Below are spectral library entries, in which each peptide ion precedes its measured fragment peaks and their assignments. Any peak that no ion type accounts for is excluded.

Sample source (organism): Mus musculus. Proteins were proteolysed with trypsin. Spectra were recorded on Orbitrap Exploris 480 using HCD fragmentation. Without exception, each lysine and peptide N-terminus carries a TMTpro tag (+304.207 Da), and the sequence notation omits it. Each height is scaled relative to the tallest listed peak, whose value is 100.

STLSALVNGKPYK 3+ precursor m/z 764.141
(136.076; 10) "imm(Y)", (305.215; 56) "whole tag", (392.247; 13) "b1", (451.321; 89) "y1", (493.296; 11) "b2", (600.886; 7) "y5^2+", (604.378; 7) "int NGK", (606.381; 16) "b3", (614.386; 8) "y2", (675.402; 8) "b4-H2O"
(693.411; 20) "b4", (711.439; 100) "y3", (746.440; 11) "b5-H2O", (790.490; 26) "b10^2+", (877.535; 33) "b6", (976.603; 20) "b7", (1090.644; 8) "b8"
Confidence: confident

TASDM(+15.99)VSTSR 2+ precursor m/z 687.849
(112.088; 2) "imm(R-NH3)", (158.093; 4) "y1-NH3", (175.119; 14) "y1", (245.125; 8) "y2-NH3", (262.152; 5) "y2", (305.214; 3) "whole tag", (346.173; 5) "y3-NH3", (363.199; 4) "y3", (378.268; 3) "a1", (406.262; 7) "b1"
(433.205; 4) "y4-NH3", (450.232; 4) "y4", (477.301; 4) "b2", (532.275; 2) "y5-NH3", (549.301; 5) "y5", (564.333; 2) "b3", (632.338; 46) "y6-CH4SO", (651.365; 7) "a4", (655.849; 100) "precursor-CH4SO^2+", (679.361; 22) "b4"
(696.336; 4) "y6", (747.364; 2) "y7-CH4SO", (762.398; 9) "b5-CH4SO", (826.397; 4) "b5", (834.399; 3) "y8-CH4SO", (861.467; 5) "b6-CH4SO", (905.435; 6) "y9-CH4SO"
Confidence: confident

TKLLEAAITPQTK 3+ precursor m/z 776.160
(198.124; 4) "int PQ-CO", (226.119; 12) "int PQ", (305.214; 12) "whole tag", (327.167; 5) "int TPQ", (331.712; 7) "y3-H2O^2+", (380.729; 4) "y4-NH3^2+", (389.244; 12) "y4^2+", (406.262; 4) "b1", (419.786; 10) "b2^2+", (451.320; 37) "y1"
(476.329; 18) "b3^2+", (532.871; 23) "b4^2+", (552.369; 49) "y2", (597.393; 54) "b5^2+", (632.912; 85) "b6^2+", (663.402; 10) "y3-NH3", (668.430; 100) "b7^2+", (680.428; 14) "y3", (724.973; 16) "b8^2+", (759.470; 6) "y4-H2O"
(766.492; 6) "b9-H2O^2+", (838.567; 7) "b2", (860.520; 4) "y5-H2O", (878.529; 25) "y5", (951.650; 8) "b3", (991.614; 7) "y6", (1062.650; 4) "y7", (1064.736; 8) "b4", (1133.687; 4) "y8", (1193.779; 13) "b5"
(1264.815; 12) "b6", (1335.852; 11) "b7", (1448.936; 6) "b8"
Confidence: confident

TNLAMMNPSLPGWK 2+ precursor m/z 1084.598
(104.053; 2) "imm(M)", (159.092; 2) "imm(W)", (246.091; 2) "int MN", (305.214; 8) "whole tag", (341.161; 1) "int PGW", (378.267; 2) "a1", (406.262; 9) "b1", (451.320; 24) "y1", (492.311; 2) "a2", (502.296; 1) "b2-H2O"
(520.306; 18) "b2", (605.396; 12) "a3", (633.391; 25) "b3", (637.401; 11) "y2", (676.433; 4) "a4", (694.422; 8) "y3", (704.428; 44) "b4", (773.466; 2) "y4-H2O", (791.475; 100) "y4", (807.474; 5) "a5"
(835.469; 37) "b5", (904.559; 8) "y5", (938.515; 3) "a6", (966.509; 17) "b6", (991.590; 2) "y6", (1052.558; 5) "a7", (1063.525; 2) "b7-NH3", (1080.552; 31) "b7", (1088.645; 17) "y7", (1177.603; 2) "b8"
(1202.690; 2) "y8", (1236.642; 2) "a9", (1246.624; 4) "b9-H2O", (1264.637; 6) "b9", (1349.728; 2) "a10", (1359.712; 3) "b10-H2O", (1377.719; 2) "b10"
Confidence: confident

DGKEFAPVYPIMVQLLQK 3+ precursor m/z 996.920
(101.072; 14) "imm(Q)", (102.056; 9) "imm(E)", (120.081; 65) "imm(F)", (136.076; 46) "imm(Y)", (305.215; 69) "whole tag", (342.186; 11) "int PIM", (420.245; 14) "b1", (451.321; 100) "y1", (562.355; 13) "y2-NH3", (579.385; 22) "y2"
(593.345; 13) "b5^2+", (628.863; 55) "b6^2+", (677.396; 14) "b7^2+", (692.466; 25) "y3", (726.924; 31) "b8^2+", (805.558; 16) "y4", (808.456; 44) "b9^2+", (913.524; 10) "b11^2+", (1256.719; 14) "b6"
Confidence: confident

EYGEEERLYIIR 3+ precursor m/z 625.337
(102.056; 19) "imm(E)", (112.088; 12) "imm(R-NH3)", (136.076; 29) "imm(Y)", (158.093; 17) "y1-NH3", (175.120; 100) "y1", (231.098; 7) "int EE-CO", (241.083; 6) "int EE-H2O", (259.093; 8) "int EE", (271.177; 10) "y2-NH3", (288.204; 11) "y2"
(305.215; 13) "whole tag", (401.288; 11) "y3", (417.272; 9) "y6^2+", (434.258; 22) "b1", (481.794; 24) "y7^2+", (546.316; 8) "y8^2+", (564.352; 20) "y4", (597.323; 9) "b2", (599.291; 7) "b7^2+", (654.345; 9) "b3"
(677.437; 19) "y5", (720.880; 23) "y11^2+", (737.366; 19) "b9^2+", (783.388; 14) "b4", (793.906; 7) "b10^2+", (816.512; 9) "y6-NH3", (912.431; 9) "b5", (945.554; 7) "y7-NH3", (1074.598; 8) "y8-NH3", (1260.663; 11) "y10-NH3"
(1423.727; 13) "y11-NH3"
Confidence: probable